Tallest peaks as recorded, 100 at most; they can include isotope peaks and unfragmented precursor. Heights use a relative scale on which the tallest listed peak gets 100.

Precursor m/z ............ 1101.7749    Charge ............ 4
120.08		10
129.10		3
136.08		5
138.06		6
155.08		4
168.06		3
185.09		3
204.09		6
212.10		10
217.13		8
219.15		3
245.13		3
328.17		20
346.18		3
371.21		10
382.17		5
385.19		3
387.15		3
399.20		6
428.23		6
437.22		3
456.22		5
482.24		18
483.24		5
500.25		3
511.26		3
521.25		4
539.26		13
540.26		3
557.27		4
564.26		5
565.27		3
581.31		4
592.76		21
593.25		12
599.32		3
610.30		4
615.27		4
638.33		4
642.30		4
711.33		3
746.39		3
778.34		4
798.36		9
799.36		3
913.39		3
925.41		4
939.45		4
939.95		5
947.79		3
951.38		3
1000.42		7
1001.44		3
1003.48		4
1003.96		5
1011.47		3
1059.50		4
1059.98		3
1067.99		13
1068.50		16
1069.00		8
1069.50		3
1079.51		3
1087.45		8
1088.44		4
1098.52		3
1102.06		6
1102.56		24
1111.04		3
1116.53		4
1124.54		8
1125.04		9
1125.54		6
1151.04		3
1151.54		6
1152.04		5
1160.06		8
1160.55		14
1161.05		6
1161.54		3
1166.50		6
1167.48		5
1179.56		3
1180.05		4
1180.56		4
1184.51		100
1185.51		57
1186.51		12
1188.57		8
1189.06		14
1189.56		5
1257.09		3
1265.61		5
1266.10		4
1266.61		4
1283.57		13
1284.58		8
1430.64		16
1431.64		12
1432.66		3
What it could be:
1. NPSTSQYFFQLQEHAVQELAGPGPFTVFVPSSDSFNSESK (very strong, 99%)
Formula: C199H287N49O65 | Theoretical neutral mass: 4403.0659 Da | Share of listed intensity explained: 75% | Backbone bonds with an ion: 20 of 39 | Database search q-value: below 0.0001 | Protein's organism: Mus musculus | Observed mass: 4403.070 Da | Order not shown by the fragments: N1-P2, S3-Q6, F9-V16, P22-G23, P24-V27, N36-K40
Annotated peaks: 564.26 y5, 711.33 y6, 798.36 y7, 913.39 y8, 1000.42 y9, 1087.45 y10, 1184.51 y11, 592.76 y11++, 1283.57 y12, 642.30 y12++, 1430.64 y13, 1160.55 y32+++, 212.10 b2, 615.27 b6, 778.34 b7, 925.41 b8, 939.45 b16++, 1003.48 b17++, 1067.99 b18++, 1124.54 b19++, 1160.06 b20++, 1188.57 b21++, 1265.61 b23++, 129.10 y1-H2O, 1166.50 y11-H2O, 1167.48 y11-NH3, 382.17 b4-H2O, 1059.50 b18-NH3++, 1151.04 b20-H2O++, 1151.54 b20-NH3++, 1179.56 b21-H2O++, 1180.05 b21-NH3++, 1257.09 b23-NH3++, 155.08 GP internal, 185.09 PS internal, 217.13 PF-CO internal, 245.13 PF internal, 328.17 PFT-H2O internal, 346.18 PFT internal, 387.15 PSSD internal, 399.20 PGPF internal, 500.25 PGPFT internal, 599.32 PGPFTV internal, 120.08 imm. F, 136.08 imm. Y, 593.25 y11++ iso1, 799.36 y7 iso1, 939.95 b16++ iso1, 1068.50 b18++ iso1, 1069.00 b18++ iso2, 1069.50 b18++ iso3, 1088.44 y10 iso1, 1125.04 b19++ iso1, 1125.54 b19++ iso2, 1152.04 b20-NH3++ iso1, 1180.56 b21-NH3++ iso1, 1185.51 y11 iso1, 1186.51 y11 iso2, 1189.06 b21++ iso1, 1189.56 b21++ iso2, 1266.10 b23++ iso1, 1266.61 b23++ iso2, 1284.58 y12 iso1, 1431.64 y13 iso1

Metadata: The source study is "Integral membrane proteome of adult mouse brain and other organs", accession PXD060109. The material is from Mus musculus. Experimental condition: genotype: wild type; material: spleen; extract: integral membrane fraction (carbonate-extracted); time: adult. enzyme=trypsin.